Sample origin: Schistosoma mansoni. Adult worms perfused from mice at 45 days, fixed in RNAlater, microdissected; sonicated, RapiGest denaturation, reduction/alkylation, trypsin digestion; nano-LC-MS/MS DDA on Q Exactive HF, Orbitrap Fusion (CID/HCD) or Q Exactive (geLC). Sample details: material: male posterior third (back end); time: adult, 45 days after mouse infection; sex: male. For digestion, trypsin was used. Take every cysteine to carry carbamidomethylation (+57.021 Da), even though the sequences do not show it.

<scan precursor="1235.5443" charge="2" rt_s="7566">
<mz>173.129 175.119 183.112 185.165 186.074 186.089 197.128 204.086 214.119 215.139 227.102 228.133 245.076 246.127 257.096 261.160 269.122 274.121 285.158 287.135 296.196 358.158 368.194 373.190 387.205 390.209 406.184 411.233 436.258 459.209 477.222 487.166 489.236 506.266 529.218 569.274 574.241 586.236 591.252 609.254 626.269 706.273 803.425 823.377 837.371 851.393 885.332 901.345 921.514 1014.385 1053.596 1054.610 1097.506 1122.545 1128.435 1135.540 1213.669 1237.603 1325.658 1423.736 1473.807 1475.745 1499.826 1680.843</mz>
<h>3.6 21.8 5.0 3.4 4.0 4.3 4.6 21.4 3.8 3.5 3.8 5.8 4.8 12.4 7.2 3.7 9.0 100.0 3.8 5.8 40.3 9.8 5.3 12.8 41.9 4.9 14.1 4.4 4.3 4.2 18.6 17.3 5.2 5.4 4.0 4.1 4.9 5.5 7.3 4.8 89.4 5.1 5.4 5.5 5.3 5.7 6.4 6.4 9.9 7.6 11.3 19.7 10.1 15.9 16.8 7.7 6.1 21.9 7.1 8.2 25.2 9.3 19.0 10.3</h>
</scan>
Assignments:
m/z 529.218: y5
m/z 626.269: y6
m/z 1014.385: y9
m/z 1128.435: y10
m/z 274.121: b2
m/z 387.205: b3
m/z 246.127: a2
m/z 269.122: internal NPG
m/z 287.135: internal GQT
m/z 373.190: internal CLV
m/z 406.184: internal PGNH
m/z 477.222: internal PGNHA
Candidate: LCLVGQTIDDNLNNCNPGNHAM
Assignment confidence: 90%
Close rivals: nothing close
Modified residues: only the fixed ones
Matched intensity: 42%
Bonds covered: 6 of 21
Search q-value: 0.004
Source protein: Putative profilin splice variant 4 (PFN1, G4VTE3)
Taxon: Schistosoma mansoni
Neutral mass: 2469.074 Da
Cleavage: one end was not made by the enzyme
Stretches of unproven order: L1-C2, V4-L12, N14-N16, G18-M22